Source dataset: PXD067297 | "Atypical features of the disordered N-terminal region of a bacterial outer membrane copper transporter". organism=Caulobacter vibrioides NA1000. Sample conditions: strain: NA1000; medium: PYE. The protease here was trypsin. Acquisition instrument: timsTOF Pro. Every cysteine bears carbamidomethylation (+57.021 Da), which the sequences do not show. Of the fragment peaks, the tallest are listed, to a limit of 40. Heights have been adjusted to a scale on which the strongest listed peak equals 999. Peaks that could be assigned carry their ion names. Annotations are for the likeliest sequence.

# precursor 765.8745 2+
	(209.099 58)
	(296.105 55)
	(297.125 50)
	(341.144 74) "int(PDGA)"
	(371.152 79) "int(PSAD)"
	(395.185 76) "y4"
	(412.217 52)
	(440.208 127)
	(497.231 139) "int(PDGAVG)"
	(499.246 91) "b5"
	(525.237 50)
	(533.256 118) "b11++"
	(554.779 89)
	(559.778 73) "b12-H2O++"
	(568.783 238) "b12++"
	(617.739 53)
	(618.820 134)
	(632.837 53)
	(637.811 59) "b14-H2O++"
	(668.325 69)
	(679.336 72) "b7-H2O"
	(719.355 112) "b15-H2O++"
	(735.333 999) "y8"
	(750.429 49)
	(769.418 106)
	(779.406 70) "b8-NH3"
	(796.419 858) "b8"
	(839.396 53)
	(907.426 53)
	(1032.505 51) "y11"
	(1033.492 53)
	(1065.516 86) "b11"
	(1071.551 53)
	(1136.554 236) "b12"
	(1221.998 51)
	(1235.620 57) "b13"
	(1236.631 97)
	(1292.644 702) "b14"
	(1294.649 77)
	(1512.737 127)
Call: KPSADPTVPDGAVGYG (probable, 90%)
Modifications: none; Molecular formula: C67H103N17O24; Calculated monoisotopic mass: 1529.7362 Da; Bond coverage: 6 of 15; Species: Caulobacter vibrioides; Termini: one end was not made by the enzyme